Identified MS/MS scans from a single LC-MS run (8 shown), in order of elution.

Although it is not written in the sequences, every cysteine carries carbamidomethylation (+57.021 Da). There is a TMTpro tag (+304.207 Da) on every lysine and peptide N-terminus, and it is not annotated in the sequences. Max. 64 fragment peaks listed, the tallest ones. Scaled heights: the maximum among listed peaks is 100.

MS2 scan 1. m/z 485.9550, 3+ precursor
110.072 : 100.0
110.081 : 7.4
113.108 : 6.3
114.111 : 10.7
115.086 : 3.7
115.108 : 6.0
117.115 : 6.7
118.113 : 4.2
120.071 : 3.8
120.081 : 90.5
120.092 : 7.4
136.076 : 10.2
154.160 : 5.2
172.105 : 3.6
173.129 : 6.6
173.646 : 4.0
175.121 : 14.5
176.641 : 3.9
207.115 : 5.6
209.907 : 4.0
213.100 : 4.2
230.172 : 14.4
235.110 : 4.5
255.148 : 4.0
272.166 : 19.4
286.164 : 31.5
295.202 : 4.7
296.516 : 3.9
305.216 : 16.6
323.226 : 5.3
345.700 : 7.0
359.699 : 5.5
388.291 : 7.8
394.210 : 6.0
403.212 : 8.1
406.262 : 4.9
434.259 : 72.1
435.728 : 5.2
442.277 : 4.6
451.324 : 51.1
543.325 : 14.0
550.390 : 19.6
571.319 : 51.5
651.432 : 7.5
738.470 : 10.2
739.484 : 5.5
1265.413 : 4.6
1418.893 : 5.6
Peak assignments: y1 = 451.324, y2 = 550.390, y3 = 651.432, y4 = 738.470, b1 = 434.259, b2 = 571.319, b2++ = 286.164, b3++ = 359.699, b4++ = 403.212, b4-H2O++ = 394.210, a1 = 406.262, a2 = 543.325, int FS-CO = 207.115, int FS = 235.110, imm H = 110.072, imm F = 120.081, intact tag = 305.216
Top candidate: EHFSTVK
ID confidence: confident
Runners-up: none close
Modified residues: only the fixed ones | Error: +3.6 ppm | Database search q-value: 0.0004 | Organism: Mus musculus | Neutral mass: 1454.843 Da | Order not shown by the fragments: none

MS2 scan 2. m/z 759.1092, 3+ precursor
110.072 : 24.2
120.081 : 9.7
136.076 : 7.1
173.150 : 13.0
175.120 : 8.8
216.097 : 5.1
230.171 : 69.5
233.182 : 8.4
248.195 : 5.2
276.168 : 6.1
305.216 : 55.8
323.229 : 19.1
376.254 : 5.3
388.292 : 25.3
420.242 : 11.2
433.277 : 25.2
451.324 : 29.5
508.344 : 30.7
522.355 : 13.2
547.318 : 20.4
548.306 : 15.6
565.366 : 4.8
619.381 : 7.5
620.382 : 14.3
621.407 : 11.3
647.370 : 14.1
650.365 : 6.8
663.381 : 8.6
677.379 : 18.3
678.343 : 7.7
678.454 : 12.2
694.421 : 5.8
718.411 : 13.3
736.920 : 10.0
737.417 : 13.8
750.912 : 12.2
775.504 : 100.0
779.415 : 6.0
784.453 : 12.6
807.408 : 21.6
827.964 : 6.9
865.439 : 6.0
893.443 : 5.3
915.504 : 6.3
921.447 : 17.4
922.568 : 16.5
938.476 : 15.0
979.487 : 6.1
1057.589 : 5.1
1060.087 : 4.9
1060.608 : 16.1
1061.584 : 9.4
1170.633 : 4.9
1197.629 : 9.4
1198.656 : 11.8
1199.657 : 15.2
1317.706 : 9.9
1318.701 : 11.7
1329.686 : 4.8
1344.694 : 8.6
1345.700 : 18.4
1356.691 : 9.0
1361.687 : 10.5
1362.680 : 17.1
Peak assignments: y1 = 451.324, y2 = 508.344, y4 = 678.454, y5 = 775.504, y6 = 922.568, b1 = 433.277, b2 = 547.318, b4 = 807.408, b5 = 921.447, b6++ = 677.379, b7++ = 750.912, b9++ = 827.964, a3 = 650.365, int NKF = 694.421, imm F = 120.081, intact tag = 305.216
Top candidate: QNMENKFPGLGK
ID confidence: confident
Runners-up: none close
Modified residues: only the fixed ones | Error: +3.6 ppm | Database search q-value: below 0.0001 | Organism: Mus musculus | Neutral mass: 2274.306 Da | Order not shown by the fragments: M3-E4

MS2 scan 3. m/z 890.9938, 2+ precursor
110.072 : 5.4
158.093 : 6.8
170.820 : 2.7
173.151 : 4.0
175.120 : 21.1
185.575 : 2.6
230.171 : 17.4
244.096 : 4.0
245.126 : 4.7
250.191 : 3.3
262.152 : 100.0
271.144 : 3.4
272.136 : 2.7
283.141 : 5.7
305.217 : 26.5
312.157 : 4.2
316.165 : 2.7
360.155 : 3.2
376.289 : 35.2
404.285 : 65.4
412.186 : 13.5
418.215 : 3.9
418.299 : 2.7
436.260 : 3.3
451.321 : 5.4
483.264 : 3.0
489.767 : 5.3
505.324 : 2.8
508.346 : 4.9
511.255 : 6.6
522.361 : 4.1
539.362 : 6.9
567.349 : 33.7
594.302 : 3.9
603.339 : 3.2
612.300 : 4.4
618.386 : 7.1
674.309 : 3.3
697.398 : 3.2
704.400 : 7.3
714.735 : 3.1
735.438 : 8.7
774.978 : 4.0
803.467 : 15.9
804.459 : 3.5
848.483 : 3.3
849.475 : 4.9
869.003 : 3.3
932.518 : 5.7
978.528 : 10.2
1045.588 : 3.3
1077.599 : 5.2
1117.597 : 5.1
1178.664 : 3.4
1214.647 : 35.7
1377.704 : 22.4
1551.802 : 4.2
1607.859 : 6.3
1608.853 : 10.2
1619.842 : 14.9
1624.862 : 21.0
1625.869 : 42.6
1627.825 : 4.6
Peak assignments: y1 = 175.120, y2 = 262.152, y5 = 603.339, y6 = 704.400, y7 = 803.467, y8 = 932.518, y10 = 1117.597, y11 = 1214.647, y12 = 1377.704, b1 = 404.285, b2 = 567.349, b4 = 735.438, b5 = 849.475, b6 = 978.528, b7 = 1077.599, b8 = 1178.664, y1-NH3 = 158.093, y2-NH3 = 245.126, y3-NH3 = 360.155, a1 = 376.289, a2 = 539.362, int NE = 244.096, int PAN = 283.141, int PANE = 412.186, int PANEV = 511.255, int PANEVT = 612.300, intact tag = 305.217
Top candidate: VYPANEVTLLDSR
ID confidence: confident
Runners-up: none close
Modified residues: only the fixed ones | Error: +2.2 ppm | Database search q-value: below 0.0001 | Organism: Mus musculus | Neutral mass: 1779.973 Da | Order not shown by the fragments: L9-D11

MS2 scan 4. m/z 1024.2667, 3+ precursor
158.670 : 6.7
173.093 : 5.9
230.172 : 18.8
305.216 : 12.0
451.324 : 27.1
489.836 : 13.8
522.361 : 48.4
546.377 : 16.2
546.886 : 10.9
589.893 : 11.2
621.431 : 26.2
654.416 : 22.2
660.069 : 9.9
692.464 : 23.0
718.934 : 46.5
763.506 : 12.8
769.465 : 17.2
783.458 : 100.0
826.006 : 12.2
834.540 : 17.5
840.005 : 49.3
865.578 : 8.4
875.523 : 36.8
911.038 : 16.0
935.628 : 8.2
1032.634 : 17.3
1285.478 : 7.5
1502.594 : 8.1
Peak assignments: y1 = 451.324, y2 = 522.361, y3 = 621.431, y4 = 692.464, y5 = 763.506, y6 = 834.540, y8 = 1032.634, b3 = 865.578, b4++ = 489.836, b5++ = 546.377, b6++ = 589.893, b7++ = 654.416, b8++ = 718.934, b9++ = 783.458, b10++ = 840.005, b11++ = 875.523, b12++ = 911.038, int TA = 173.093, intact tag = 305.216
Top candidate: KGAILSEEELAAMSPTAAAVAK
ID confidence: confident
Runners-up: none close
Modified residues: only the fixed ones | Error: +7.1 ppm | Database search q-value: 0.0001 | Organism: Mus musculus | Neutral mass: 3069.778 Da | Order not shown by the fragments: K1-A3, M13-S14, P15-T16

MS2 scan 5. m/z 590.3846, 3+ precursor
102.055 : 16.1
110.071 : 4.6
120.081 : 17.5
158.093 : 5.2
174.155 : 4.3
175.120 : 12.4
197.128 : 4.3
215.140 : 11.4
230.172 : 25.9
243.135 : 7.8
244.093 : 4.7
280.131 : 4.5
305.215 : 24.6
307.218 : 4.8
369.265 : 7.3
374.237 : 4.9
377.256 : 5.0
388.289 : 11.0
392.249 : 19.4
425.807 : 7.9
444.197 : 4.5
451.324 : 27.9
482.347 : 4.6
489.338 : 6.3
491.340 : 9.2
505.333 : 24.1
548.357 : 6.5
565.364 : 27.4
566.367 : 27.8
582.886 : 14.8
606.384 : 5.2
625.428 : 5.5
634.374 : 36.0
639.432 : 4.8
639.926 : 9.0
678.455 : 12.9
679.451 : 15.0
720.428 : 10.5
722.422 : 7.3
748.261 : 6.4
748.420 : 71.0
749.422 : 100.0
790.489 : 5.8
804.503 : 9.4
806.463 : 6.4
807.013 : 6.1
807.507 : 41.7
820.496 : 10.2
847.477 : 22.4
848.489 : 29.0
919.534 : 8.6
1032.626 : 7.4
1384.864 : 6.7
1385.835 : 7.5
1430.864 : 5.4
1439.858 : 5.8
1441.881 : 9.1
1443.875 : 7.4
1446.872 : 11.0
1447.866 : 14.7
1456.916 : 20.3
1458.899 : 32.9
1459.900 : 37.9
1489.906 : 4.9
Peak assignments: y1 = 175.120, y7 = 806.463, y8 = 919.534, y9 = 1032.626, b1++ = 369.265, b2++ = 425.807, b3++ = 482.347, b5++ = 582.886, b6++ = 639.432, y1-NH3 = 158.093, imm F = 120.081, intact tag = 305.215
Top candidate: KIISNLFLGR
ID confidence: probable
Runners-up: none close
Modified residues: only the fixed ones | Error: +5.6 ppm | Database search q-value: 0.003 | Organism: Mus musculus | Neutral mass: 1768.132 Da | Order not shown by the fragments: S4-N5, F7-G9

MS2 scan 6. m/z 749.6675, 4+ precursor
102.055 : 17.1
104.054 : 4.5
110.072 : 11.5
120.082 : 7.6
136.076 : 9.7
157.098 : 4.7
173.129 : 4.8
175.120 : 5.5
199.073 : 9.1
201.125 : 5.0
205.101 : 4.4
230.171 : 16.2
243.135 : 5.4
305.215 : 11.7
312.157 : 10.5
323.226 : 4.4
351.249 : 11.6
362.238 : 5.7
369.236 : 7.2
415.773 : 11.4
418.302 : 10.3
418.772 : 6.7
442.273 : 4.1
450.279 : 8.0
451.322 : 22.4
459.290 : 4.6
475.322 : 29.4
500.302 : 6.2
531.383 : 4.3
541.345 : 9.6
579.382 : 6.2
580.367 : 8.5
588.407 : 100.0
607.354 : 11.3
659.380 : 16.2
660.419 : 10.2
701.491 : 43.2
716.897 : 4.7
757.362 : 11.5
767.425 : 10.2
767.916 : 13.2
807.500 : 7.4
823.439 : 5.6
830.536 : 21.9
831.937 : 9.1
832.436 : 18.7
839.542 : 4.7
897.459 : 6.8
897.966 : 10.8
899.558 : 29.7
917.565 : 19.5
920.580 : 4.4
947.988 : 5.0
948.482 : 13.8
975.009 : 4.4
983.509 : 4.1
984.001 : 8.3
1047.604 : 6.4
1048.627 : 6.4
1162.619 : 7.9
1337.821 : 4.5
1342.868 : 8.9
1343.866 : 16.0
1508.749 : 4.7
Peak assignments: y1 = 451.322, y2 = 580.367, y6 = 1047.604, y8++ = 659.380, y9++ = 716.897, y10++ = 767.425, y11++ = 831.937, y12++ = 897.459, y13++ = 947.988, y14++ = 983.509, b1 = 362.238, b2 = 475.322, b3 = 588.407, b4 = 701.491, b5 = 830.536, b6 = 917.565, b6-H2O = 899.558, int SL-CO = 173.129, int SL = 201.125, int IE = 243.135, imm E = 102.055, imm M = 104.054, intact tag = 305.215, y12++ 13C = 897.966
Top candidate: GLLIESLATMETDNRPELQEK
ID confidence: confident
Runners-up: none close
Modified residues: only the fixed ones | Error: +7.2 ppm | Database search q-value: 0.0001 | Organism: Mus musculus | Neutral mass: 2994.641 Da | Order not shown by the fragments: N14-R15, P16-Q19

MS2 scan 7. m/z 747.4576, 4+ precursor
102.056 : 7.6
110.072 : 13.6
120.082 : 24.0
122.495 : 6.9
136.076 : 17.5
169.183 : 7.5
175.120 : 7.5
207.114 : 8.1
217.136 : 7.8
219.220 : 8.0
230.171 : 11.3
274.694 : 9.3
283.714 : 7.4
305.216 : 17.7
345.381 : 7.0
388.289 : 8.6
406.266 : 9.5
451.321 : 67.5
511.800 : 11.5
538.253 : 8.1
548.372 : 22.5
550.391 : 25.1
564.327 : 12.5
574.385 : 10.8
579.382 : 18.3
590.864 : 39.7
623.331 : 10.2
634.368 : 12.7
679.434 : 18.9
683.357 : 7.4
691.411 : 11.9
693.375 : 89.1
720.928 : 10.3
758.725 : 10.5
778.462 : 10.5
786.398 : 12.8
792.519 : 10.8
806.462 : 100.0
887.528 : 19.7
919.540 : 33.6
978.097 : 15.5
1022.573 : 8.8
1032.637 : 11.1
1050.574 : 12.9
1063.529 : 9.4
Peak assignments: y1 = 451.321, y2 = 550.391, y3 = 679.434, y4 = 792.519, y11++ = 978.097, b1 = 406.266, b3 = 564.327, b4 = 693.375, b5 = 806.462, b6 = 919.540, b7 = 1032.637, a5 = 778.462, imm E = 102.056, imm Y = 136.076, intact tag = 305.216
Top candidate: TSAELLLPIKEDYIIEVK
ID confidence: confident
Runners-up: none close
Modified residues: only the fixed ones | Error: +6.3 ppm | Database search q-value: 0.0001 | Organism: Mus musculus | Neutral mass: 2985.801 Da | Order not shown by the fragments: S2-A3, P8-I14

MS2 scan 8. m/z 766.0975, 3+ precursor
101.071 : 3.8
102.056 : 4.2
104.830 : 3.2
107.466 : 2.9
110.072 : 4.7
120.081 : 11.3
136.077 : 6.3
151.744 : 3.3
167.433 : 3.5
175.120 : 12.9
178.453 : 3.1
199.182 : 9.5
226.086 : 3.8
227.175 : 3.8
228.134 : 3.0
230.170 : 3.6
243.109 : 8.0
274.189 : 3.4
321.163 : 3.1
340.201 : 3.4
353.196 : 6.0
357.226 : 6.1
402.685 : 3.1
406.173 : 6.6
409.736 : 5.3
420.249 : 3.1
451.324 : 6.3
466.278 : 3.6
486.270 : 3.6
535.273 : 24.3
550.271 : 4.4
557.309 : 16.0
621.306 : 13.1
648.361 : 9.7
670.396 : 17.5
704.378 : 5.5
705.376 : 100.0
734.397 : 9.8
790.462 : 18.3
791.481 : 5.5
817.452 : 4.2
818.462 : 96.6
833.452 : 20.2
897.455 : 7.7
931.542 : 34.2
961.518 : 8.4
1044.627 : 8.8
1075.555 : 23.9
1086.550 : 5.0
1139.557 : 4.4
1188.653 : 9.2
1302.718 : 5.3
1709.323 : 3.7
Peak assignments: y1 = 175.120, y2 = 274.189, y4 = 550.271, y5 = 621.306, y6 = 734.397, y7 = 897.455, y9 = 1139.557, b1 = 420.249, b2 = 535.273, b3 = 648.361, b4 = 705.376, b5 = 818.462, b6 = 931.542, b7 = 1044.627, y3-CH4SO = 357.226, y4-CH4SO = 486.270, y5-CH4SO = 557.309, y6-CH4SO = 670.396, y7-CH4SO = 833.452, y8-CH4SO = 961.518, y9-CH4SO = 1075.555, a5 = 790.462, int II-CO = 199.182, int II = 227.175, int IN = 228.134, int NQ = 243.109, int NQY = 406.173, imm Q = 101.071, imm E = 102.056, imm Y = 136.077
Top candidate: DDIGIILINQYIAEM(ox)VR
ID confidence: probable
Runners-up: none close
Modified residues: oxidation on M15 | Error: +10.3 ppm | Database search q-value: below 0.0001 | Organism: Mus musculus | Neutral mass: 2295.271 Da | Order not shown by the fragments: N9-Q10, E14-M15

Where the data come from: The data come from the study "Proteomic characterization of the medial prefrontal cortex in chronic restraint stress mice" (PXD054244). Organism(s): Mus musculus. Recorded for this sample: material: medial prefrontal cortex. Protein digestion was performed with trypsin. The experiment used Orbitrap Fusion Lumos as its mass spectrometer.